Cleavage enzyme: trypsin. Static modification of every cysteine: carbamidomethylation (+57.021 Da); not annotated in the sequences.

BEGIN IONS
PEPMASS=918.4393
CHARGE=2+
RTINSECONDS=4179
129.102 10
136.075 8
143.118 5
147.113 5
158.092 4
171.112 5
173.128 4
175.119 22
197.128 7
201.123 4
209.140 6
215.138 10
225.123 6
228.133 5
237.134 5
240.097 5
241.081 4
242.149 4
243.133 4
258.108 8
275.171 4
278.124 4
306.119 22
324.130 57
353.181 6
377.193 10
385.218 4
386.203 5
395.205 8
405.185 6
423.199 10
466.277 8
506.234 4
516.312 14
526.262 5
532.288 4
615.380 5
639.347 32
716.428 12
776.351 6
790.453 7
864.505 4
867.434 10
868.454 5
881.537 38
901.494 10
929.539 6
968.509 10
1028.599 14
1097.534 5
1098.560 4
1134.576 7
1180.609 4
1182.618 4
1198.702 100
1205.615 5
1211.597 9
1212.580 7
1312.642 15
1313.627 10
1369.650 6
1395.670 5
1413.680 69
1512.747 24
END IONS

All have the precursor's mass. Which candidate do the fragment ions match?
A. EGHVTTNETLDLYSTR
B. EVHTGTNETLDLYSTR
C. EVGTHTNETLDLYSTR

A: EGHVTTNETLDLYSTR. In terms of matched b and y ions, the counts are 11 for A, 8 for B and 7 for C.

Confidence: firm, 99%
Ions assigned:
| m/z | ion |
|---|---|
| 136.075 | imm Y |
| 158.092 | y1-NH3 |
| 173.128 | int. VT-CO |
| 175.119 | y1 |
| 197.128 | int. TL-H2O |
| 201.123 | int. VT |
| 209.140 | int. HV-CO |
| 215.138 | int. TL |
| 237.134 | int. HV |
| 306.119 | b3-H2O |
| 324.130 | b3 |
| 395.205 | a4 |
| 405.185 | b4-H2O |
| 423.199 | b4 |
| 506.234 | b5-H2O |
| 526.262 | y4 |
| 639.347 | y5 |
| 968.509 | y8 |
| 1097.534 | y9 |
| 1211.597 | y10 |
| 1312.642 | y11 |
| 1395.670 | y12-H2O |
| 1413.680 | y12 |
| 1512.747 | y13 |